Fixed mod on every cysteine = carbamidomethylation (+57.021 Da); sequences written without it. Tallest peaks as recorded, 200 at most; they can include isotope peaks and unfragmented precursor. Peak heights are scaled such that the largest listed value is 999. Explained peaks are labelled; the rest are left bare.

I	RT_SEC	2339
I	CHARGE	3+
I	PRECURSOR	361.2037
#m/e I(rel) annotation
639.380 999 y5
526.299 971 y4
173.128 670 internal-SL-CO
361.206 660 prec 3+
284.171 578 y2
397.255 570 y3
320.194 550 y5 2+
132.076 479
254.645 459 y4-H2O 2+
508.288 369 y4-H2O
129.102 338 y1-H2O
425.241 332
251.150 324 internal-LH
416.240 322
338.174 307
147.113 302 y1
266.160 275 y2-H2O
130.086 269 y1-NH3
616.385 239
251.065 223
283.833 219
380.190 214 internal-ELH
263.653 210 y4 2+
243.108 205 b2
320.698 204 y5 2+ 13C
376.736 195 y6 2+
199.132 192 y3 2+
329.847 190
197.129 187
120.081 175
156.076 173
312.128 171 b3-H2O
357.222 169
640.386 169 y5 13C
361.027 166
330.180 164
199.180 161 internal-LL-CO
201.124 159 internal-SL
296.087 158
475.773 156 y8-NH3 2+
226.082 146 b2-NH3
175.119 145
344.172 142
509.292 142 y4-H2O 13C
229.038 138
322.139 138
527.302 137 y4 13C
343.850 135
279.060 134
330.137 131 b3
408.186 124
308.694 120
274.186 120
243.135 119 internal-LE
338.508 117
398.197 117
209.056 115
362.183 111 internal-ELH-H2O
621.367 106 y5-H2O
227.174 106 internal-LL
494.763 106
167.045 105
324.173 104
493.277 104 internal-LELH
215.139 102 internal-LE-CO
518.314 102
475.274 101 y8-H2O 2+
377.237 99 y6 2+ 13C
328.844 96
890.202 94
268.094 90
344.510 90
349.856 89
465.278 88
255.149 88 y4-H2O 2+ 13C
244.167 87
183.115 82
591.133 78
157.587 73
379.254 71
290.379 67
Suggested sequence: NQSLLELHK
How sure: 0.99
Monoisotopic mass: 1080.5928 Da
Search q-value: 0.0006
Species: Homo sapiens
Observed mass: 1080.589 Da
Specificity: one end was not made by the enzyme
Stretches of unproven order: N1-Q2

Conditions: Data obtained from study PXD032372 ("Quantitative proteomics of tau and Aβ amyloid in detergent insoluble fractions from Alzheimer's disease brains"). Material from Homo sapiens was analysed. Experimental condition: material: frontal cortex; clinical group: Alzheimer's disease. Digestion: trypsin. Run on Orbitrap Eclipse, fragmented with HCD.